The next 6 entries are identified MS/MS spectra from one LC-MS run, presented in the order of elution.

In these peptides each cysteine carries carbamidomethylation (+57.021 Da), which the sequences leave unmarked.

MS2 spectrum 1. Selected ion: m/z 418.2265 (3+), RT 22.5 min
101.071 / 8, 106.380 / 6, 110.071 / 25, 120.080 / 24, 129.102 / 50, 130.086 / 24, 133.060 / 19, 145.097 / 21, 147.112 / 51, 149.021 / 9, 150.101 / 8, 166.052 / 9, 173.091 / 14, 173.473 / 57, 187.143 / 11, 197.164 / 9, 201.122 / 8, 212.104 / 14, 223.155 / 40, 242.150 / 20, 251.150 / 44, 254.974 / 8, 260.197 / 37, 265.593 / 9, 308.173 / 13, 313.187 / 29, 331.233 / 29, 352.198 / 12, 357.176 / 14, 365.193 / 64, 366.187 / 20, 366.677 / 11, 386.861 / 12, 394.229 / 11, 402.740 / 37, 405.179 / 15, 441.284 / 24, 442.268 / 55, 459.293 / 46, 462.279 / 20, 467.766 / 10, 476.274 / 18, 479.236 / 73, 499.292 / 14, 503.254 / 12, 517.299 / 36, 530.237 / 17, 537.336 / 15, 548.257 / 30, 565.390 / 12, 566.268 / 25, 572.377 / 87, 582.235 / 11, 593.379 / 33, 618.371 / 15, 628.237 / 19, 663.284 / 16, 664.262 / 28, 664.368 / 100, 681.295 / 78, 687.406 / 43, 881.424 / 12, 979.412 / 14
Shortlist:
1. HIGGNSDLQAIK	confident
Mods: none | Error: +0.4 ppm | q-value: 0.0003 | Order not fixed by the main ion series: H1-I2
Ion assignments: 147.112 (y1+), 260.197 (y2+), 331.233 (y3+), 459.293 (y4+), 572.377 (y5+), 687.406 (y6+), 251.150 (b2+), 308.173 (b3+), 365.193 (b4+), 479.236 (b5+), 566.268 (b6+), 681.295 (b7+), 129.102 (y1-H2O+), 130.086 (y1-NH3+), 441.284 (y4-H2O+), 442.268 (y4-NH3+), 548.257 (b6-H2O+), 663.284 (b7-H2O+), 664.262 (b7-NH3+), 223.155 (a2+), 242.150 (internal-LQ), 313.187 (internal-LQA), 357.176 (internal-DLQ), 101.071 (Imm-Q), 110.071 (Imm-H)

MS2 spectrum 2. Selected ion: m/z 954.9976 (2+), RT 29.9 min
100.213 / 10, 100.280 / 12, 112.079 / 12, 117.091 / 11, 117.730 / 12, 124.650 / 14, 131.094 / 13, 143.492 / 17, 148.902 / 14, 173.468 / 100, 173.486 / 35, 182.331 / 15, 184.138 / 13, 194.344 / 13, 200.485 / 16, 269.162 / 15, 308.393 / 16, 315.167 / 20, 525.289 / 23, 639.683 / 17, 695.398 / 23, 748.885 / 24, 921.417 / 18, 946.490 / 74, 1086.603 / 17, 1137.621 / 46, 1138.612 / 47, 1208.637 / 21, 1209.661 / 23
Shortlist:
1. GGTVVEGTAGNTGIGLAHAAR	probable
Mods: none | Error: -0.4 ppm | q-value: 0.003 | Order not fixed by the main ion series: G1-V4, V5-T8, G10-I14, G15-L16, A17-R21
Ion assignments: 525.289 (y5+), 695.398 (y7+), 1137.621 (y12+), 1208.637 (y13+), 315.167 (b4+), 946.490 (parent-NH3++)

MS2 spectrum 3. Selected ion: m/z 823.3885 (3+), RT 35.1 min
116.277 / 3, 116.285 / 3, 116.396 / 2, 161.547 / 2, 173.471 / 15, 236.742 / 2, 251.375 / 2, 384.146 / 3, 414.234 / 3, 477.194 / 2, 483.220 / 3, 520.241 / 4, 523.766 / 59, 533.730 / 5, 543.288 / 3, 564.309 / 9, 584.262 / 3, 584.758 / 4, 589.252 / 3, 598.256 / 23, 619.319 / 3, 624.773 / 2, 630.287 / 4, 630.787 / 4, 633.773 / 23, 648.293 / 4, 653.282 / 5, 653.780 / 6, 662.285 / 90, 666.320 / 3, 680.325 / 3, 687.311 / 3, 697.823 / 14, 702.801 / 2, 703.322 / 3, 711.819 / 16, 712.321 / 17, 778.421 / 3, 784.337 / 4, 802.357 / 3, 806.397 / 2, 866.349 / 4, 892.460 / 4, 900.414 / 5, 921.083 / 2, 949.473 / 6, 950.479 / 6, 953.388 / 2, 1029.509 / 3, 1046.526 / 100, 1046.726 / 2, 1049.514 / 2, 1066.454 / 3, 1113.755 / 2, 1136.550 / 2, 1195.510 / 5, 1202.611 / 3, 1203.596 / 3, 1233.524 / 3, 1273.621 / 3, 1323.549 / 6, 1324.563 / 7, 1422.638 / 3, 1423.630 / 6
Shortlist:
1. SVEM[+15.9949]HHESLEAGVPGDNVGFNVK	probable
Mods: oxidation on M4 | Error: -0.0 ppm | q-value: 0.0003 | Order not fixed by the main ion series: S1-E7, D16-V18, G19-K23
Ion assignments: 564.309 (y5+), 892.460 (y8+), 949.473 (y9+), 1046.526 (y10+), 523.766 (y10++), 1202.611 (y12+), 866.349 (b7+), 953.388 (b8+), 477.194 (b8++), 1066.454 (b9+), 533.730 (b9++), 1195.510 (b10+), 598.256 (b10++), 633.773 (b11++), 1323.549 (b12+), 662.285 (b12++), 1422.638 (b13+), 711.819 (b13++), 1029.509 (y10-NH3+), 589.252 (b10-H2O++), 624.773 (b11-H2O++), 653.282 (b12-H2O++), 702.801 (b13-H2O++), 483.220 (internal-PGDNV), 653.780 (b12-H2O++ isotope), 712.321 (b13++ isotope), 950.479 (y9+ isotope), 1324.563 (b12+ isotope)

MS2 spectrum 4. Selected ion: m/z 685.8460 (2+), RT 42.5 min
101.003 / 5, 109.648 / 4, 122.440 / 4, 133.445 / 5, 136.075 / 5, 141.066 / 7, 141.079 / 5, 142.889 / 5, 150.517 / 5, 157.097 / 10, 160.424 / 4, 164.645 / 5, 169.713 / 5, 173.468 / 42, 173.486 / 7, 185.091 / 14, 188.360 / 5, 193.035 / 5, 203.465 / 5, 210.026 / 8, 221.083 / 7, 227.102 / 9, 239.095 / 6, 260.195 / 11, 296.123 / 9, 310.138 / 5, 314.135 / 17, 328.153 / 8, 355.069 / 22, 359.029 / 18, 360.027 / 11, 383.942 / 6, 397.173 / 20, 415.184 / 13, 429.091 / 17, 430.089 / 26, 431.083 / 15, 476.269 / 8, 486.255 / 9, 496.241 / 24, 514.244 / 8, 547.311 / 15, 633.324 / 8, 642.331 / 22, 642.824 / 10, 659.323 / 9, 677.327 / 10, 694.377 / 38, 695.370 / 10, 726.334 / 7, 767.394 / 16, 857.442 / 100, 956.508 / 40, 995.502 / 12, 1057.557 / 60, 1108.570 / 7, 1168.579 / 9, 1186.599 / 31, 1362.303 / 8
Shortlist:
1. SPETVYFASELK	confident
Mods: none | Error: +0.7 ppm | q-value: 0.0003 | Order not fixed by the main ion series: S9-E10, L11-K12
Ion assignments: 260.195 (y2+), 476.269 (y4+), 547.311 (y5+), 694.377 (y6+), 857.442 (y7+), 956.508 (y8+), 1057.557 (y9+), 1186.599 (y10+), 642.331 (y11++), 185.091 (b2+), 314.135 (b3+), 415.184 (b4+), 514.244 (b5+), 1168.579 (y10-H2O+), 633.324 (y11-H2O++), 296.123 (b3-H2O+), 397.173 (b4-H2O+), 496.241 (b5-H2O+), 157.097 (a2+), 486.255 (a5+), 227.102 (internal-PE), 310.138 (internal-PET-H2O), 328.153 (internal-PET), 136.075 (Imm-Y)

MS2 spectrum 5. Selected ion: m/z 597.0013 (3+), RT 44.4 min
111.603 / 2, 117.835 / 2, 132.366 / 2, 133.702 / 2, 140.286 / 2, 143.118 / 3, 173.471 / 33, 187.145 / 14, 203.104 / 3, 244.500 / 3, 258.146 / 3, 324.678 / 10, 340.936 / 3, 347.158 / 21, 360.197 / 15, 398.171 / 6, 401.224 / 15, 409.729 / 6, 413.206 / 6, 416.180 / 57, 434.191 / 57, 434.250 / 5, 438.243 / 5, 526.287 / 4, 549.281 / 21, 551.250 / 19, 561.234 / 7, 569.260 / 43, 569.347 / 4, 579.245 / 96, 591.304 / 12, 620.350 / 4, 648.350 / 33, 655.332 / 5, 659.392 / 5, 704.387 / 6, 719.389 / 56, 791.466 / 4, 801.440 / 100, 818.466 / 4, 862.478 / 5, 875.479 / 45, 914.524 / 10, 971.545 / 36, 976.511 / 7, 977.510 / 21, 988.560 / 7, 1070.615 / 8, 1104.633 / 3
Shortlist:
1. HVSPAGVAVGLPLSDIEK	probable
Mods: none | Error: +2.2 ppm | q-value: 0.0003 | Order not fixed by the main ion series: H1-G6, S14-K18
Ion assignments: 591.304 (y5+), 704.387 (y6+), 801.440 (y7+), 401.224 (y7++), 914.524 (y8+), 971.545 (y9+), 1070.615 (y10+), 549.281 (b6+), 648.350 (b7+), 324.678 (b7++), 719.389 (b8+), 360.197 (b8++), 409.729 (b9++), 875.479 (b10+), 438.243 (b10++), 988.560 (b11+), 258.146 (y2-H2O+), 413.206 (internal-PLSD), 526.287 (internal-PLSDI), 655.332 (internal-PLSDIE)

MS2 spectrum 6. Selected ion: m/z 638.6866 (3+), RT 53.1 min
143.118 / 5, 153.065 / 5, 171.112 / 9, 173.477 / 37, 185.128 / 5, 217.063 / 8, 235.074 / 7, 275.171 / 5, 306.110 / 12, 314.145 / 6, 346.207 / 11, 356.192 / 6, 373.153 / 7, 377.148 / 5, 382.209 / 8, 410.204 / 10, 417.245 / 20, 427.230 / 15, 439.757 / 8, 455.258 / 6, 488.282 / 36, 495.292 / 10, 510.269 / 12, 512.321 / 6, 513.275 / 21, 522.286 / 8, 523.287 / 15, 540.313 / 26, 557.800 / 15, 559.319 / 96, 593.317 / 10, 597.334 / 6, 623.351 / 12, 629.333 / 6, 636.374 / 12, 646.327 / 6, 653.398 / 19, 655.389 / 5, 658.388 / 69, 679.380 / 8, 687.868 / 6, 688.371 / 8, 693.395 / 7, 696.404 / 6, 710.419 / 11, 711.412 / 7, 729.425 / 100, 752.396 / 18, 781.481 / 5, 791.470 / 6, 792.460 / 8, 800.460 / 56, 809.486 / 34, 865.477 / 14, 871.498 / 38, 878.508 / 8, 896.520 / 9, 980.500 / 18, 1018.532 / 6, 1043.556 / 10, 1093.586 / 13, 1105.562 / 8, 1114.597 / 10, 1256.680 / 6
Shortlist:
1. LGANAILGVSM[+15.9949]AAAVAAAAQK	confident
Mods: oxidation on M11 | Error: -1.3 ppm | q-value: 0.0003 | Order not fixed by the main ion series: L1-G2, A3-N4, Q20-K21
Ion assignments: 275.171 (y2+), 346.207 (y3+), 417.245 (y4+), 488.282 (y5+), 559.319 (y6+), 658.388 (y7+), 729.425 (y8+), 800.460 (y9+), 871.498 (y10+), 1018.532 (y11+), 1105.562 (y12+), 687.868 (y15++), 171.112 (b2+), 356.192 (b4+), 427.230 (b5+), 540.313 (b6+), 653.398 (b7+), 710.419 (b8+), 809.486 (b9+), 896.520 (b10+), 1043.556 (b11+), 1114.597 (b12+), 410.204 (b5-NH3+), 523.287 (b6-NH3+), 636.374 (b7-NH3+), 693.395 (b8-NH3+), 791.470 (b9-H2O+), 792.460 (b9-NH3+), 878.508 (b10-H2O+), 143.118 (a2+), 512.321 (a6+), 217.063 (internal-SM[+15.9949]-H2O), 235.074 (internal-SM[+15.9949]), 306.110 (internal-SM[+15.9949]A), 314.145 (internal-GANA), 377.148 (internal-SM[+15.9949]AA), 688.371 (y15++ isotope)
Likely interfering peptide: LALDLEIATYR/2 at m/z 639.36, with 185.128 (b2+), 510.269 (y4+), 623.351 (y5+), 752.396 (y6+), 865.477 (y7+), 980.500 (y8+), 1093.586 (y9+)

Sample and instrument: The sample originates from Schizosaccharomyces japonicus. Sample conditions: material: vegetative cells; genotype: Pab2-TurboID fusion; treatment: bait: Pab2-TurboID proximity labeling; extract: streptavidin enrichment of biotinylated proteins. Digested with trypsin. Peptides were fragmented with HCD and the spectra were recorded on Orbitrap Fusion.